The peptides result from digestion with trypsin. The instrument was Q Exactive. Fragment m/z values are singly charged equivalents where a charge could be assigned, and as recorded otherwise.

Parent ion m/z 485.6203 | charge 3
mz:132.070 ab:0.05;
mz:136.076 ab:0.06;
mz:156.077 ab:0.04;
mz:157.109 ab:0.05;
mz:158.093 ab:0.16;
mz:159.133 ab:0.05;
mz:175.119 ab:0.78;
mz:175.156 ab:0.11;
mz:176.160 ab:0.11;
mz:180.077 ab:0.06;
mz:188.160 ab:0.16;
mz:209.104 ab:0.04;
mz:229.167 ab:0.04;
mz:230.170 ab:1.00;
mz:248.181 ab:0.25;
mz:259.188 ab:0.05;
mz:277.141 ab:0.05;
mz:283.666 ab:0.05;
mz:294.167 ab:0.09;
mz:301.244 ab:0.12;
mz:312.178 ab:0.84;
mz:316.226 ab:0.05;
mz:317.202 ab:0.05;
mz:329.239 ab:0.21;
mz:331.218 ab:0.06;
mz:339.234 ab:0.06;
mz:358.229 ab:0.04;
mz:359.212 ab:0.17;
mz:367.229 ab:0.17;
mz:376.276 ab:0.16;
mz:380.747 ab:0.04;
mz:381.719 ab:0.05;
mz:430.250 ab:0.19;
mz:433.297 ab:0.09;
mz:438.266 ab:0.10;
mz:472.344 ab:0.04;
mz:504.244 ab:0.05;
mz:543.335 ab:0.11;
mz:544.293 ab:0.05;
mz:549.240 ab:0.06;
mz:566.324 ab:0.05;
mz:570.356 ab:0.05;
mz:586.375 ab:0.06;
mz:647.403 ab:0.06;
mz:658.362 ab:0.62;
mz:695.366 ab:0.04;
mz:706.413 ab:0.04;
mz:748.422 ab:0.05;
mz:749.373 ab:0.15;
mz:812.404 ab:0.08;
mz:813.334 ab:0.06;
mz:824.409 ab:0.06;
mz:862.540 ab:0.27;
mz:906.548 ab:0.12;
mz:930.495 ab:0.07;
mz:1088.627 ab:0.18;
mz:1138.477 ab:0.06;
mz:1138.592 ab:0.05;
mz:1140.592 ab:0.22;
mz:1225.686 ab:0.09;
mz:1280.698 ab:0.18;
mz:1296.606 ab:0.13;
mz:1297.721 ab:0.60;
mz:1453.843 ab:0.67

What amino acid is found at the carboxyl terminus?
It is arginine (R).

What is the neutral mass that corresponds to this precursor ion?
1453.839 Da. Working: subtract the proton mass 1.00728 from the m/z, then multiply by 3.

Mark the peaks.
y1 at 175.119, y3++ at 316.226, y4++ at 380.747, y7 at 1088.627, b1 at 367.229, b2 at 438.266, b3 at 566.324, b3++ at 283.666, b4 at 695.366, b5 at 824.409, y1-H2O at 157.109, y1-NH3 at 158.093, a1 at 339.234, whole tag at 230.170

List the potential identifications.
(tmt)-HAQEEVK(tmt)R
Assignment confidence: firm

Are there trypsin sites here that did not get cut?
The sequence shows 1: after K7.

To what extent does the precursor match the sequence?
The mass error is -1.1 ppm, as the calculated m/z is 485.6208.